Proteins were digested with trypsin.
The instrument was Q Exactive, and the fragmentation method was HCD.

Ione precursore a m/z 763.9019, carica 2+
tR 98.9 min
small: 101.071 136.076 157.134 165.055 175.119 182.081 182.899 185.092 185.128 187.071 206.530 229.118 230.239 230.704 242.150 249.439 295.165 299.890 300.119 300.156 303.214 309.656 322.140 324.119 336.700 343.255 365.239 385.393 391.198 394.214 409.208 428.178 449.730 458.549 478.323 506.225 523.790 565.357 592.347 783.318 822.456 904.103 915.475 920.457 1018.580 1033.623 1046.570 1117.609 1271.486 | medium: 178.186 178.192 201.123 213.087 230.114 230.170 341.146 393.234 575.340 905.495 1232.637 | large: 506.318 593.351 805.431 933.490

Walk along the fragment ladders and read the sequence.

Neutral precursor mass: 1525.789 Da, from m/z 763.9019 at charge 2+.

b series read N-terminus first; origin at a proton (1.007):
b1 393.234: +392.227 = Y with the terminal +229.16
b2 506.318: +113.084 = L/I
b3 593.351: +87.033 = S
b5 805.431: +212.080 = a gap, perhaps D + P
b6 933.490: +128.059 = Q
b7 1046.570: +113.080 = L/I
b8 1117.609: +71.039 = A
b9 1232.637: +115.028 = D
Remainder from the last b ion to MH+ minus water: 276.15 = a gap, perhaps L/I + Y

The steps fix (+229.16)-YLS<gap 212.080>QLAD<gap 276.15>, where a mass stands for residues that they leave open. Each L may be isoleucine.

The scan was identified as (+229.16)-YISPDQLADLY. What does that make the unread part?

212.080 Da is PD, whose residues add up to 212.080.
276.15 Da is LY, whose residues add up to 276.147.
Total: 1525.787 Da calculated, 1525.789 Da from the precursor.

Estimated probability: 99%
Peaks accounted for: 101.071 is immonium Q, 136.076 is immonium Y, 157.134 is internal LA-CO, 182.081 is y1+, 185.092 is internal SP, 185.128 is internal LA, 187.071 is internal AD, 201.123 is internal IS, 213.087 is internal PD, 229.118 is internal DL, 230.170 is intact tag, 242.150 is internal QL, 295.165 is y2+, 300.119 is internal SPD, 300.156 is internal LAD, 341.146 is internal PDQ, 365.239 is a1+, 393.234 is b1+, 428.178 is internal SPDQ, 478.323 is a2+, 506.318 is b2+, 565.357 is a3+, 575.340 is b3-H2O+, 593.351 is b3+, 805.431 is b5+, 905.495 is a6+, 915.475 is b6-H2O+, 933.490 is b6+, 1018.580 is a7+, 1046.570 is b7+, 1117.609 is b8+, 1232.637 is b9+